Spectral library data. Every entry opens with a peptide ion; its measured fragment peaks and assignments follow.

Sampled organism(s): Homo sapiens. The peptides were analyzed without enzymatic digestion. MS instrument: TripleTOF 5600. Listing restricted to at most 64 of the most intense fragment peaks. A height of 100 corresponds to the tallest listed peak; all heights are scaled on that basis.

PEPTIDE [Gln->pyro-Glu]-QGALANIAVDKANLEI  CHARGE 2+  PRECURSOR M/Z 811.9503
x:2497.4431 | int:16
x:2497.3931 | int:27
x:2063.0349 | int:22
x:1539.7400 | int:16
x:1449.8160 | int:16
x:1362.7830 | int:17
x:1362.7260 | int:21 | annotation:b14
x:1270.6420 | int:16
x:1249.6770 | int:16
x:1249.6520 | int:16 | annotation:b13
x:1249.6470 | int:40
x:972.5690 | int:17
x:972.5510 | int:22
x:972.5470 | int:19 | annotation:y9
x:972.5160 | int:19
x:847.3970 | int:18
x:841.4480 | int:20
x:802.4490 | int:16
x:802.4370 | int:17 | annotation:y7
x:722.3900 | int:30 | annotation:b8
x:722.3750 | int:19
x:712.4140 | int:24
x:712.4040 | int:25
x:712.3950 | int:27
x:712.3760 | int:17
x:651.3810 | int:17
x:651.3640 | int:65
x:651.3580 | int:44
x:651.3470 | int:69 | annotation:b7
x:651.3390 | int:44
x:651.3290 | int:20
x:651.3220 | int:20
x:649.3430 | int:41
x:599.3170 | int:18
x:597.3550 | int:17
x:597.3450 | int:27
x:597.3150 | int:17
x:542.3040 | int:16
x:538.2790 | int:17
x:538.2670 | int:49 | annotation:b6
x:538.2560 | int:31
x:493.2450 | int:17
x:487.2270 | int:21
x:485.2810 | int:19
x:485.2620 | int:38
x:451.2230 | int:25
x:424.2340 | int:19
x:424.2280 | int:47
x:424.2190 | int:47 | annotation:b5
x:424.2090 | int:62
x:353.1970 | int:32
x:353.1930 | int:41
x:353.1880 | int:64
x:353.1810 | int:98 | annotation:b4
x:325.2110 | int:18
x:325.2040 | int:30
x:325.1980 | int:41
x:325.1890 | int:100 | annotation:a4
x:325.1810 | int:53
x:299.1710 | int:43 | annotation:int(LAN)
x:257.1890 | int:23
x:243.1360 | int:54 | annotation:y2-H2O
x:200.1410 | int:19
x:197.1300 | int:19
Chance of being right: 99%

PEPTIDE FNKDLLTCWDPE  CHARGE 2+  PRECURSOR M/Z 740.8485
x:2351.0869 | int:8
x:2075.9890 | int:8
x:1922.8790 | int:7
x:1848.7970 | int:8
x:1801.8120 | int:8
x:1480.7080 | int:10
x:1480.6851 | int:13 | annotation:p
x:1461.7900 | int:8
x:1461.7660 | int:10
x:1363.5699 | int:10
x:1315.6670 | int:6
x:1236.5990 | int:9
x:1236.5900 | int:31
x:1236.5750 | int:9 | annotation:b10
x:1236.5649 | int:6
x:1236.5500 | int:12
x:1235.6420 | int:13
x:1219.6190 | int:6
x:1218.5620 | int:8 | annotation:b10-H2O
x:1146.5720 | int:7
x:1141.5081 | int:9
x:1102.6040 | int:9
x:1070.5240 | int:8
x:1009.4890 | int:12
x:1006.5040 | int:8
x:970.5160 | int:8
x:956.4720 | int:7
x:917.4860 | int:6 | annotation:b8-H2O
x:901.4680 | int:8
x:887.4030 | int:7
x:832.4360 | int:11 | annotation:b7
x:787.4010 | int:8
x:748.3610 | int:8
x:731.4290 | int:7
x:731.4100 | int:9 | annotation:b6
x:618.3360 | int:7
x:618.3150 | int:13 | annotation:b5
x:505.2540 | int:6
x:505.2410 | int:12 | annotation:b4
x:488.2220 | int:7 | annotation:b4-NH3
x:485.2820 | int:9
x:451.2400 | int:11
x:451.2240 | int:8
x:441.1800 | int:9
x:433.2580 | int:9
x:425.1680 | int:9
x:378.1620 | int:11
x:373.1930 | int:11 | annotation:b3-NH3
x:360.1450 | int:9 | annotation:y3
x:259.1300 | int:8
x:259.1140 | int:8
x:257.1930 | int:14
x:245.1170 | int:91
x:245.1100 | int:100 | annotation:y2
x:245.1000 | int:28 | annotation:b2-NH3
x:227.1120 | int:6
x:221.0730 | int:12
x:217.0880 | int:6
x:201.1430 | int:8
x:201.1250 | int:11
x:136.0750 | int:14
x:120.0830 | int:19 | annotation:immonium F
x:120.0780 | int:9
x:120.0700 | int:8
Chance of being right: 99%

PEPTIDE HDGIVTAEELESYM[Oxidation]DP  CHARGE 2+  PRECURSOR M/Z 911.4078
x:2061.0220 | int:22
x:1444.6720 | int:25 | annotation:b13
x:1426.6730 | int:25
x:1426.6591 | int:29 | annotation:b13-H2O
x:1281.6200 | int:30
x:1281.5930 | int:32 | annotation:b12
x:1263.6610 | int:28
x:1263.5780 | int:32 | annotation:b12-H2O
x:1245.5959 | int:23
x:1194.5950 | int:51
x:1194.5720 | int:67
x:1194.5590 | int:47 | annotation:b11
x:1194.5480 | int:39
x:1176.5760 | int:23
x:1065.5360 | int:34
x:1065.5240 | int:40 | annotation:b10
x:1065.5140 | int:26
x:1065.4930 | int:26
x:1047.5081 | int:22 | annotation:b10-H2O
x:1025.3101 | int:30
x:952.4820 | int:22
x:952.4700 | int:36
x:952.4560 | int:51
x:952.4470 | int:72
x:952.4340 | int:48 | annotation:b9
x:952.4220 | int:77
x:952.4010 | int:22
x:823.4090 | int:36
x:823.3960 | int:47 | annotation:b8
x:741.3620 | int:21
x:694.3640 | int:41
x:694.3560 | int:24 | annotation:b7
x:694.3460 | int:34
x:676.3540 | int:30
x:676.3400 | int:25 | annotation:b7-H2O
x:628.2270 | int:25 | annotation:y5
x:605.3190 | int:28
x:605.3120 | int:21 | annotation:b6-H2O
x:522.2850 | int:26
x:522.2780 | int:31
x:522.2670 | int:65 | annotation:b5
x:522.2590 | int:23
x:522.2510 | int:34
x:513.1700 | int:26 | annotation:int(SYM[Oxidation]D)
x:459.1430 | int:22
x:426.1230 | int:25
x:423.2070 | int:68
x:423.1980 | int:58 | annotation:b4
x:423.1890 | int:36
x:395.2170 | int:35
x:395.2060 | int:21 | annotation:a4
x:395.2000 | int:25
x:378.1390 | int:21
x:378.1300 | int:27 | annotation:y3
x:263.0650 | int:100
x:253.0970 | int:29 | annotation:b2
x:231.1400 | int:35
x:231.1070 | int:41
x:231.1010 | int:24
x:231.0970 | int:30 | annotation:y2
x:223.1050 | int:32
x:136.0790 | int:50
x:136.0730 | int:22 | annotation:immonium Y
x:110.0700 | int:29 | annotation:immonium H
Chance of being right: 99%

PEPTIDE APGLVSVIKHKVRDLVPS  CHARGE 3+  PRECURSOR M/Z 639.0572
x:3339.7109 | int:18
x:3176.0320 | int:18
x:2605.2729 | int:16
x:2568.1780 | int:25
x:2466.4441 | int:16
x:2343.2109 | int:18
x:1915.1110 | int:25
x:1914.2460 | int:32
x:1914.1970 | int:61
x:1914.1639 | int:100
x:1843.1510 | int:25
x:1713.0800 | int:31
x:1713.0649 | int:42 | annotation:b16
x:1544.9880 | int:28
x:1374.8740 | int:13
x:1277.0620 | int:13
x:1275.8149 | int:13
x:1275.7889 | int:19
x:1229.7581 | int:27 | annotation:b12
x:1178.7190 | int:19 | annotation:y10
x:1116.5680 | int:15
x:1093.6750 | int:19
x:1050.6250 | int:15
x:1050.6021 | int:18 | annotation:y9
x:1050.5890 | int:21
x:965.4380 | int:18
x:913.5690 | int:24 | annotation:y17-H2O^2
x:913.5310 | int:13 | annotation:y8
x:874.0390 | int:29 | annotation:y16^2
x:848.5080 | int:16 | annotation:b9-NH3
x:821.5430 | int:14
x:821.5220 | int:26
x:821.4980 | int:17
x:816.5020 | int:16
x:802.4760 | int:22
x:788.9780 | int:22 | annotation:y14^2
x:785.4410 | int:23 | annotation:y7
x:773.4890 | int:19
x:711.3690 | int:13
x:700.4040 | int:19
x:650.3550 | int:15
x:646.3850 | int:14 | annotation:y11^2
x:637.2230 | int:14
x:636.3630 | int:16
x:588.3360 | int:15
x:489.2400 | int:13
x:451.2980 | int:18
x:451.2220 | int:13
x:339.2100 | int:34 | annotation:b4
x:311.2050 | int:26 | annotation:a4
x:268.1690 | int:14 | annotation:int(PGL)
x:266.1660 | int:14
x:231.1260 | int:14
x:203.1160 | int:25
x:203.1080 | int:30
x:203.1040 | int:39 | annotation:y2
x:203.0970 | int:28
x:136.0800 | int:21
x:136.0750 | int:51
x:129.1010 | int:67
x:120.0830 | int:31
x:120.0780 | int:33
x:110.0730 | int:30 | annotation:immonium H
x:110.0670 | int:20
Chance of being right: 99%